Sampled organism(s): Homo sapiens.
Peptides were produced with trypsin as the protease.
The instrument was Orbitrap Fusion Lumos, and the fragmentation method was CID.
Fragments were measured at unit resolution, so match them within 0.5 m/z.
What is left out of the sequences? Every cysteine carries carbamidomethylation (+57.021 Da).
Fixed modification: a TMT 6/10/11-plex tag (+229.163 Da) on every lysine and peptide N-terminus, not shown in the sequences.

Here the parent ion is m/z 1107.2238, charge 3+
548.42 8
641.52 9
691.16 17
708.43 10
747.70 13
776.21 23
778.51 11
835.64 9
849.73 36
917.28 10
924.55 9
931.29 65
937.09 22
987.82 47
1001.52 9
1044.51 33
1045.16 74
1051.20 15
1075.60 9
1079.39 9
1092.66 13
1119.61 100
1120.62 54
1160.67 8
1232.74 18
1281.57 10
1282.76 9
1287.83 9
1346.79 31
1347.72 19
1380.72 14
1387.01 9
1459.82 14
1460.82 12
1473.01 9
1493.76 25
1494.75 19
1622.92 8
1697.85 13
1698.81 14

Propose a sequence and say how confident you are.
* HYSSGYGQGDVLGFYINLPEDTETAK (confidence 99%)

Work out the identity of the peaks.
y8 (1119.61), b15++ (931.29), y8 13C (1120.62), b16++ (987.82), b14++ (849.73), b17++ (1044.51), y10 (1346.79), b12 (1493.76), b13++ (776.21), b12 13C (1494.75), y10 13C (1347.72), y9 (1232.74), b11++ (691.16), b11 (1380.72), b14 13C (1698.81), y11 (1459.82), b12++ (747.70), b14 (1697.85), y11 13C (1460.82), y5 (778.51), b10 (1281.57), b10 13C (1282.76), b23++ or y24-H2O++ (1387.01), b10++ (641.52), b25++ (1473.01), b6 (924.55), y12 (1622.92), y3 (548.42)

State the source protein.
Set1/Ash2 histone methyltransferase complex subunit ASH2 (ASH2L, Q9UBL3), residues 475 to 500.

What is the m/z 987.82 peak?
m/z 987.82 is due to b16++, that is, the first 16 residues (HYSSGYGQGDVLGFYI), charge 2+.

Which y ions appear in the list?
y3, y5, y8, y9, y10, y11 and y12.